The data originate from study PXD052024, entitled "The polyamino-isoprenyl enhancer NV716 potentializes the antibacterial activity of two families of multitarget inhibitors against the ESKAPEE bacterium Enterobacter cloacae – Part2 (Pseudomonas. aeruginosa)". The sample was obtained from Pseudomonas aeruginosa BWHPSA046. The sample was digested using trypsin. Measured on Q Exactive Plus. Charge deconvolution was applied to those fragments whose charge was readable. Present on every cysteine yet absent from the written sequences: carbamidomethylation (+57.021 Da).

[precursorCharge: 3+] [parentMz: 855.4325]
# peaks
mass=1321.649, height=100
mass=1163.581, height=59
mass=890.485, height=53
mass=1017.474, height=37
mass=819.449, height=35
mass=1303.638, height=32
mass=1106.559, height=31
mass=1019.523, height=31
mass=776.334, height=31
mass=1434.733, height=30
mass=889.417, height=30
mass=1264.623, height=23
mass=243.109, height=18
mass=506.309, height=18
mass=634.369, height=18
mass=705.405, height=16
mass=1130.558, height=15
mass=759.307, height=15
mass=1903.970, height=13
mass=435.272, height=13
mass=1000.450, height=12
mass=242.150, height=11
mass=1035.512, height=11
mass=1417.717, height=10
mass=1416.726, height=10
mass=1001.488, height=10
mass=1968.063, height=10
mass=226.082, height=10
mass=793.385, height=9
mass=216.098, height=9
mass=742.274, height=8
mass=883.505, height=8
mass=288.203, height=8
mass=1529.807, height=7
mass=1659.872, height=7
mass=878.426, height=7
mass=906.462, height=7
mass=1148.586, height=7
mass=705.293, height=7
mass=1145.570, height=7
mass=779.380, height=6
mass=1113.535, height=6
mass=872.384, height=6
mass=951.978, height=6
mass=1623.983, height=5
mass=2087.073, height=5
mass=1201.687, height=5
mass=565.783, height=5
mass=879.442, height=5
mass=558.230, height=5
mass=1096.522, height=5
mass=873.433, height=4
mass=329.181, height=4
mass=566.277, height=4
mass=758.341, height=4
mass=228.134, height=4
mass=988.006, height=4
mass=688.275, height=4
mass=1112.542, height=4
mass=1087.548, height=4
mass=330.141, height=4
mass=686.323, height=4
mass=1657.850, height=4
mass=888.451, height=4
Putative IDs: {"NQSGGNFALQILGTGSEANAQAFIR": "near certain"}
Modifications: none
Error: -0.9 ppm
Explained intensity: 81%
Backbone bonds with an ion: 20 of 24
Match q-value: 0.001
Order not fixed by the main ion series: N1-Q2, G4-N6, I24-R25
Ions assigned: 216.10 is QS internal; 226.08 is b2-NH3; 242.15 is LQ internal; 243.11 is b2; 288.20 is y2; 329.18 is LGTG internal; 330.14 is b3; 435.27 is y3; 506.31 is y4; 558.23 is b6; 634.37 is y5; 688.28 is b7-NH3; 705.29 is b7; 705.41 is y6; 759.31 is b8-NH3; 776.33 is b8; 819.45 is y7; 872.38 is b9-NH3; 889.42 is b9; 890.49 is y8; 1000.45 is b10-NH3; 1017.47 is b10; 1019.52 is y9; 1106.56 is y10; 1112.54 is b11-H2O; 1113.54 is b11-NH3; 1130.56 is b11; 1145.57 is y11-H2O; 1163.58 is y11; 1264.62 is y12; 1303.64 is y13-H2O; 1321.65 is y13; 1416.73 is y14-H2O; 1417.72 is y14-NH3; 1434.73 is y14; 1529.81 is y15-H2O; 1657.85 is y16-H2O